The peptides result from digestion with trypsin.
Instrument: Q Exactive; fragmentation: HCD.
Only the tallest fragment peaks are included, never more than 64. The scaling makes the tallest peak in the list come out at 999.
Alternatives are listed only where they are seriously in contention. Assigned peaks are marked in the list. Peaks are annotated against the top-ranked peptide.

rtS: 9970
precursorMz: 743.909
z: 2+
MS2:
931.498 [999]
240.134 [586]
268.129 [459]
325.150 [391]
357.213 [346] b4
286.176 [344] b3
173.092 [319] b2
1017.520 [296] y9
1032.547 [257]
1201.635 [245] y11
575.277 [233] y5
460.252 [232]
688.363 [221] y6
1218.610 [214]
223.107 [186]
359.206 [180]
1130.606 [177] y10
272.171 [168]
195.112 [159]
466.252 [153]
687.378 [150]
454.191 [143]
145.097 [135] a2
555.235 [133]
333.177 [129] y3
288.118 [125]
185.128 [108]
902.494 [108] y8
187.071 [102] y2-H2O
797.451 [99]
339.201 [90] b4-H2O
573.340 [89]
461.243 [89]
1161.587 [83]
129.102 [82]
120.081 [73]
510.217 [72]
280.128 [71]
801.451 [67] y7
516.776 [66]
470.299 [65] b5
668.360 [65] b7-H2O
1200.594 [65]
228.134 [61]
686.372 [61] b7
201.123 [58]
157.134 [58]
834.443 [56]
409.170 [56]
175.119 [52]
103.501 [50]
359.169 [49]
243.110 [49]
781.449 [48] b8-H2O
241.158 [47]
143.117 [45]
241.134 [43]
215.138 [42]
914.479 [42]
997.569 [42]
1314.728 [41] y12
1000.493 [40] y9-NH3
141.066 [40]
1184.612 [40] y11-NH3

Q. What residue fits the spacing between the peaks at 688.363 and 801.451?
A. A difference of 113.088 is observed; it matches leucine or isoleucine (L/I), residue mass 113.084.

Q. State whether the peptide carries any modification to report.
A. No, none to report.

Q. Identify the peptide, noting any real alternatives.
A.
* TAIAIDTILNQKGE, probability 99%